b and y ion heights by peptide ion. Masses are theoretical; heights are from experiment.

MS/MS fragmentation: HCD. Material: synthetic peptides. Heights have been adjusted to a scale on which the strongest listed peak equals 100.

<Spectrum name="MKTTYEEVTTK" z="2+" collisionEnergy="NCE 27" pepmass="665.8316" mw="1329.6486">
<peak_mz>1071.520 260.143 970.473 600.311 869.425 361.190 706.362 349.208 448.277 577.319 1199.615 248.160 147.113 462.238 625.301 982.455 1083.503 754.344 883.387 1184.550</peak_mz>
<int>100 50 31 27 17 13 12 10 6 6 6 5 4 3 3 3 3 2 2 2</int>
<assignment>"y9" "b2" "y8" "y10++" "y7" "b3" "y6" "y3" "y4" "y5" "y10" "y2" "y1" "b4" "b5" "b8" "b9" "b6" "b7" "b10"</assignment>
</Spectrum>

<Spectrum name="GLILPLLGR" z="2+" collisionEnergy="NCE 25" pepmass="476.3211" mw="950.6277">
<peak_mz>555.361 284.197 668.445 278.184 781.529 171.113 334.726 397.281 232.140 458.309 391.268</peak_mz>
<int>100 53 30 18 13 8 8 8 2 2 1</int>
<assignment>"y5" "b3" "y6" "y5++" "y7" "b2" "y6++" "b4" "y2" "y4" "y7++"</assignment>
</Spectrum>

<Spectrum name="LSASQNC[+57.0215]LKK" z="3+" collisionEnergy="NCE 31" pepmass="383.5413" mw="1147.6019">
<peak_mz>877.456 662.365 439.232 147.113 275.208 474.750 518.266 790.424 548.323 201.123 388.292 395.716</peak_mz>
<int>100 93 84 49 35 33 29 25 20 19 13 5</int>
<assignment>"y7" "y5" "y7++" "y1" "y2" "y8++" "y9++" "y6" "y4" "b2" "y3" "y6++"</assignment>
</Spectrum>